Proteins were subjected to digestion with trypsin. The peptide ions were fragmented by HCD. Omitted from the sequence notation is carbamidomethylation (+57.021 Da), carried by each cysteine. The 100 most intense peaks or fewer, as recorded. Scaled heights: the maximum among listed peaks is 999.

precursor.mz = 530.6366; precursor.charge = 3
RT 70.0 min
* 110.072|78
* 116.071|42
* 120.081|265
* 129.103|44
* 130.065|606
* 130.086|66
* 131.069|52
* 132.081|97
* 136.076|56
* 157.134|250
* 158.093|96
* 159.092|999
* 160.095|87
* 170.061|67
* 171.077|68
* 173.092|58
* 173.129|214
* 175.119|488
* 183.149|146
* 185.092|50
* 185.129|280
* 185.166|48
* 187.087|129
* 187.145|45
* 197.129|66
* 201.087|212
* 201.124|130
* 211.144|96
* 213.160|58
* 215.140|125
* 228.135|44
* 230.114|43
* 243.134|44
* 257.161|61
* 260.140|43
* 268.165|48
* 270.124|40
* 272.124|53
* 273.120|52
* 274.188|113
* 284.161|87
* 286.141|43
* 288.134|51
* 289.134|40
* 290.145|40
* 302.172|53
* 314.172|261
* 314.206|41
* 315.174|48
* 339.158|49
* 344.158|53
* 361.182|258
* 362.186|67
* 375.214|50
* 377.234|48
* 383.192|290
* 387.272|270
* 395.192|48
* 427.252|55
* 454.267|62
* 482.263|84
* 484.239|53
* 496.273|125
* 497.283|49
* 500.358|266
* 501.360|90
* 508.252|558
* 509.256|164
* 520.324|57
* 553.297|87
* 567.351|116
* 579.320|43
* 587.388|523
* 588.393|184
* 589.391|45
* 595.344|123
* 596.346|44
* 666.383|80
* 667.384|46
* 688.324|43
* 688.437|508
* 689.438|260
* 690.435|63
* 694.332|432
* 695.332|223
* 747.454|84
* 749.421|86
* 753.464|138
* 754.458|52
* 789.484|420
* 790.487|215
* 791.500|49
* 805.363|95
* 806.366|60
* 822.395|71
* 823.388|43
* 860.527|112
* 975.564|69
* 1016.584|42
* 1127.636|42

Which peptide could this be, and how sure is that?
IAELSTWTTSLLVR
Probability: 99%

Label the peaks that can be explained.
157.134  a2
158.093  y1-NH3
159.092  Imm-W
160.095  Imm-W iso1
175.119  y1
185.129  b2
257.161  y2-NH3
274.188  y2
284.161  internal LST-H2O
302.172  internal LST
314.172  b3
314.206  internal SLL
315.174  b3 iso1
387.272  y3
427.252  b4
496.273  b5-H2O
500.358  y4
501.360  y4 iso1
587.388  y5
588.393  y5 iso1
589.391  y5 iso2
688.437  y6
689.438  y6 iso1
789.484  y7
790.487  y7 iso1
975.564  y8
Probable co-eluting peptide: LPIGDVATQWFADR (3+), giving b2 211.144, y2 290.145, y3 361.182, y4 508.252, b6 595.344, b7 666.383, y5 694.332, y6 822.395